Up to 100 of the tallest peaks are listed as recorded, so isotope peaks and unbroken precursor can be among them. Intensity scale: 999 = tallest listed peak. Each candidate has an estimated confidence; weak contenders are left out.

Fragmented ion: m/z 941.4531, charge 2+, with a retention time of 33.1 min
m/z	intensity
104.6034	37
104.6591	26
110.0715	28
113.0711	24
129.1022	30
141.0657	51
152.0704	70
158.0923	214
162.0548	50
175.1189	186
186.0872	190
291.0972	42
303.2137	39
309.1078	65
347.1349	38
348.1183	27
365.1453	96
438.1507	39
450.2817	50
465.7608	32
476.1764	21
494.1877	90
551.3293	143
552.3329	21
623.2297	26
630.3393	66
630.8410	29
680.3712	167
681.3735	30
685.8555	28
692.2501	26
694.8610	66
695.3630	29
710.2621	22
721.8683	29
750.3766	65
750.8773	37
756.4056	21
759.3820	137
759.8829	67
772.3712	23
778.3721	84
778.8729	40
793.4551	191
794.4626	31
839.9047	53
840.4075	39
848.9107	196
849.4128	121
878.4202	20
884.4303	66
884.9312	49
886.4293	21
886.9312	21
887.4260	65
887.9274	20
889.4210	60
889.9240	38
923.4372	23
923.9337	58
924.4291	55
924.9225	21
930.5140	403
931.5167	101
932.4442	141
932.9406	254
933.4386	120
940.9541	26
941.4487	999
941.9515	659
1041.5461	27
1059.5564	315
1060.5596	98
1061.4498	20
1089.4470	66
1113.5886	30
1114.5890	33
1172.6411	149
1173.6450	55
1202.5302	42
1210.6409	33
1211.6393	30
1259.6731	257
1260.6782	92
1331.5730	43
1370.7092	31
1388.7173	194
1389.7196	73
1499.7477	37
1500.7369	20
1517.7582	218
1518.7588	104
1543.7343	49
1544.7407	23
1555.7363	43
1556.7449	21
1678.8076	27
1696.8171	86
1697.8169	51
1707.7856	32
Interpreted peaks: no assignments
Match: unknown
Neutral mass: 1880.892 Da

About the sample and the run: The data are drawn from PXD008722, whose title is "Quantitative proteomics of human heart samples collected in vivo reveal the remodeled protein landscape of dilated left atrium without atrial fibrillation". Species: Homo sapiens. For digestion, trypsin was used. MS/MS on Q Exactive, fragmentation by HCD.